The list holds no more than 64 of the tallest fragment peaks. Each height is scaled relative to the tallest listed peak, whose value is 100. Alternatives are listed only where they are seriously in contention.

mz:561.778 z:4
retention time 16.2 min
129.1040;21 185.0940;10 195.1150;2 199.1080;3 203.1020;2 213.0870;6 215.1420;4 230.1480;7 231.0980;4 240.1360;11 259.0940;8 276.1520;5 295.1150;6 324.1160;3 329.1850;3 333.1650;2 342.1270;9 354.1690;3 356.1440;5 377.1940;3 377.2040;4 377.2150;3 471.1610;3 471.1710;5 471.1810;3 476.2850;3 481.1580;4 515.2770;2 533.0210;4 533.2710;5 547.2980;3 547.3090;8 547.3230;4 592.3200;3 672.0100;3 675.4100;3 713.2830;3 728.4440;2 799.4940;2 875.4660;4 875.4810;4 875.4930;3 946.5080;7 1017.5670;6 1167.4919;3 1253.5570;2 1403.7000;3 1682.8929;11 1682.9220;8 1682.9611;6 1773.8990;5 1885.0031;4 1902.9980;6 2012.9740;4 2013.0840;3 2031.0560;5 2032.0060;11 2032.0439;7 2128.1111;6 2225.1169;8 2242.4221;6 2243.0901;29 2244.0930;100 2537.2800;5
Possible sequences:
1) DPEEIEKEEQAAAEKAVTKE: 0.99
Formula: C94H154N24O39
Calculated monoisotopic mass: 2243.0805 Da
Matched intensity: 47%
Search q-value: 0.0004
Observed mass: 2243.083 Da
Peak assignments: 276.1520 is y_2, 377.2040 is y_3, 547.3090 is y_5, 675.4100 is y_6, 875.4810 is y_8, 946.5080 is y_9, 1017.5670 is y_10, 1403.7000 is y_13, 1773.8990 is y_16, 1902.9980 is y_17, 2032.0060 is y_18, 533.0210 is y_19++++, 213.0870 is b_2, 342.1270 is b_3, 471.1710 is b_4, 324.1160 is b_3-H2O, 185.0940 is a_2, 2244.0930 is prec, 356.1440 is internal PEE, 533.2710 is y_19++++ isotope

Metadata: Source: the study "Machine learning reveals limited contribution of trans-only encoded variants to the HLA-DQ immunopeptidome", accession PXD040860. Origin (species): Homo sapiens. The workflow contained no protease digestion step. Acquired on TripleTOF 5600.